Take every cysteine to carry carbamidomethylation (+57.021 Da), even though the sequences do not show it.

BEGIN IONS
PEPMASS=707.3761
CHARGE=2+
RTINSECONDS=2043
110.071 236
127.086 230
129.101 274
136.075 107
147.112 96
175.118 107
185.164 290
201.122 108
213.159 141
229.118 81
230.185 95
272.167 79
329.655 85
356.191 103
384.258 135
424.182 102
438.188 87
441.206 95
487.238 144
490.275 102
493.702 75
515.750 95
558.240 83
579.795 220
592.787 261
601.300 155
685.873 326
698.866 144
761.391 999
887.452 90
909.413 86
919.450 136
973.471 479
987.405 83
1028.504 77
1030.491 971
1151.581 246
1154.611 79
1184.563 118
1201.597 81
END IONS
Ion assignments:
175.12: y1 +R
490.28: y4 +PAF
761.39: y7 +PSS
973.47: y9 +PD
487.24: y9++
1030.49: y10 +G
515.75: y10++
1201.60: y11 +K[Carbamyl]
601.30: y11++
213.16: b2 +LV
384.26: b3 +K[Carbamyl]
1184.56: y11-NH3
592.79: y11-NH3++
185.16: a2
698.87: p-NH3++
441.21: int. K[Carbamyl]GPD
Proposed sequence: LVK[Carbamyl]GPDPSSPAFR, probable
Modified residues: carbamylation on K3
Calculated monoisotopic mass: 1412.7412 Da
Precursor error: -2.5 ppm
Share of listed intensity explained: 58%
Bond coverage: 6 of 12
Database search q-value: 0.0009
Protein match: Thrombospondin-1 (THBS1, P07996)
Protein positions: 48-60
Taxon: Homo sapiens
Residues whose order the peaks leave open: L1-V2, P5-D6, P7-S9, P10-F12

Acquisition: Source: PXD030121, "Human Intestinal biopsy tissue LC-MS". Sample: Homo sapiens. Conditions of this sample: material: colon biopsy tissue; clinical group: severe ulcerative colitis; treatment: none (no infliximab history). Protease: trypsin. MS/MS on Orbitrap Exploris 480, fragmentation by HCD.